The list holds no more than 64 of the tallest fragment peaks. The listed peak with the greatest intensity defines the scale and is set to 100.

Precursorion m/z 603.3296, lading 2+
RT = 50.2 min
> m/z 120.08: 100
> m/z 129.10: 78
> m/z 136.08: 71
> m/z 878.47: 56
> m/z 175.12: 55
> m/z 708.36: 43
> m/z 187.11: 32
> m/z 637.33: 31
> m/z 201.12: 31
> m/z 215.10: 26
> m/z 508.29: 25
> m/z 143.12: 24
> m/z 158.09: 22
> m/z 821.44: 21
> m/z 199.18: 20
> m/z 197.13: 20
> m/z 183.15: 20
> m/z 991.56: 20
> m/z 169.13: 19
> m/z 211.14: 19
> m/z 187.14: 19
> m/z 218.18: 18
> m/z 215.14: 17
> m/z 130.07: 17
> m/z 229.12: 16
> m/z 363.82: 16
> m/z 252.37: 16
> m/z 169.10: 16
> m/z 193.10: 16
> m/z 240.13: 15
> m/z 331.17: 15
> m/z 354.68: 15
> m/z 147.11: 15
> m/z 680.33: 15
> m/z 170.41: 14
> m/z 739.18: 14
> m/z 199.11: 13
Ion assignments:
y1	175.12
y4	508.29
y5	637.33
y6	708.36
y7	821.44
y8	878.47
y9	991.56
b2	215.10
y1-NH3	158.09
a2	187.11
internal-DL-CO	201.12
internal-DL	229.12
imm(Y)	136.08
First choice: VDLGLAELGYR - confident
Mods: none; Monoisotopic mass: 1204.6452 Da; Intensity explained: 45%; Cleavages seen: 7 of 10; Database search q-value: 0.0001; Measured neutral mass: 1204.645 Da; Termini: one end was not made by the enzyme

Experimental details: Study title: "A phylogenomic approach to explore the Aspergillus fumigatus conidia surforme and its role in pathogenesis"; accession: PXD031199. The proteins underwent trypsin digestion. Which instrument? Q Exactive HF.